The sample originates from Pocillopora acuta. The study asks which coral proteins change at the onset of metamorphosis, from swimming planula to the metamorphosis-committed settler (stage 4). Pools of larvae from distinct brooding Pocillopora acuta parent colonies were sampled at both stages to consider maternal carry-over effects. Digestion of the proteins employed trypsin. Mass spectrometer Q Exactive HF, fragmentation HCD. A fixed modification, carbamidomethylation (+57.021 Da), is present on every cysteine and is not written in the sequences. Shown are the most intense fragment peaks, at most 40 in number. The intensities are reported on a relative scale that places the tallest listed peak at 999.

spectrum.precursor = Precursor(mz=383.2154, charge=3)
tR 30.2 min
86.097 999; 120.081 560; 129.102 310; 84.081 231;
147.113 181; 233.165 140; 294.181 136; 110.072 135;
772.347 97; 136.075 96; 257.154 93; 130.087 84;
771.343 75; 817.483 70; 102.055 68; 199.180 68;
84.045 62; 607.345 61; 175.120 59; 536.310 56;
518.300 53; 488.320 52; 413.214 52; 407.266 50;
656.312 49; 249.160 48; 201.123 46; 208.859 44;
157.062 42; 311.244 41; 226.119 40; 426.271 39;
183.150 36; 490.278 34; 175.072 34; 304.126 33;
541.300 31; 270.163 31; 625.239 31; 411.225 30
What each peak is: immonium E-H2O (84.05); immonium K-NH3 (84.08); immonium L/I (86.10); immonium E (102.06); immonium F (120.08); y1-H2O (129.10); y1-NH3 (130.09); y1 (147.11); a2 (175.07); y2 (294.18); y3 (407.27); int(PLAE) (411.23); y4-H2O (518.30); y4 (536.31); b5 (541.30); y5 (607.35); y7 (817.48)
Hits:
  SDKPLAEIFK - almost certain, 99%
Modifications: none | Molecular formula: C53H86N12O16 | Theoretical neutral mass: 1146.6285 Da | Precursor mass error: -3.6 ppm | Bond coverage: 6 of 9 | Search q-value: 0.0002 | Neutral mass: 1146.624 Da | Order not shown by the fragments: S1-K3, P4-L5